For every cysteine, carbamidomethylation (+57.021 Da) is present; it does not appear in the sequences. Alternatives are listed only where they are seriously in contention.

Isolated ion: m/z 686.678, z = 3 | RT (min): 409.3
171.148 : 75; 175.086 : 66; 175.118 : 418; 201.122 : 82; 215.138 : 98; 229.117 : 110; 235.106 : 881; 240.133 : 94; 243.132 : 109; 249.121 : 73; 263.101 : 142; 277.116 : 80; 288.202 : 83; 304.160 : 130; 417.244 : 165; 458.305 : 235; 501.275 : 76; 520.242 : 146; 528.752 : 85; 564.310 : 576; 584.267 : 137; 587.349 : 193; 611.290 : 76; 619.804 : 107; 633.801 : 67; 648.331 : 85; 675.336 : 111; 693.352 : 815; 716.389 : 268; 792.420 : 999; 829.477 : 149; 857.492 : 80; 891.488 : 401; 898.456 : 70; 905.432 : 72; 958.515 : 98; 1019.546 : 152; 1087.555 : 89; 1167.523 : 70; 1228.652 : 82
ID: DFKEKDFEQVVEFIER (confidence 99%)
Modifications: none
Chemical formula: C94H140N22O30
Calculated mass: 2057.0106 Da
Matched intensity: 76%
Bond coverage: 11 of 15
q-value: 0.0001
Residues the ladder does not order: D1-F2, K3-E4, D6-E8
Explained peaks:
y1	175.118
VE-CO internal	201.122
IE-CO internal	215.138
VE internal	229.117
a2	235.106
IE internal	243.132
FE-CO internal	249.121
b2	263.101
FE internal	277.116
y2	304.160
y3	417.244
y8-H2O^2	501.275
b4	520.242
y4	564.310
b9^2	584.267
b10^2	633.801
b5	648.331
y5-H2O	675.336
y5	693.352
y6	792.420
y7	891.488
y14^2	898.456
y8	1019.546
b9	1167.523
Further peaks fit a co-eluting peptide: KPVGQVFTLEEIEEGLIR (3+), giving y2 288.202, y4 458.305, y5 587.349, y6 716.389, y7 829.477, y8 958.515, y9 1087.555, b11 1228.652

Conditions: The sample was prepared from Trichoplax sp. H2. Conditions of this sample: material: whole animals. Cleaved with trypsin. Fragmentation by HCD; spectra measured on Q Exactive.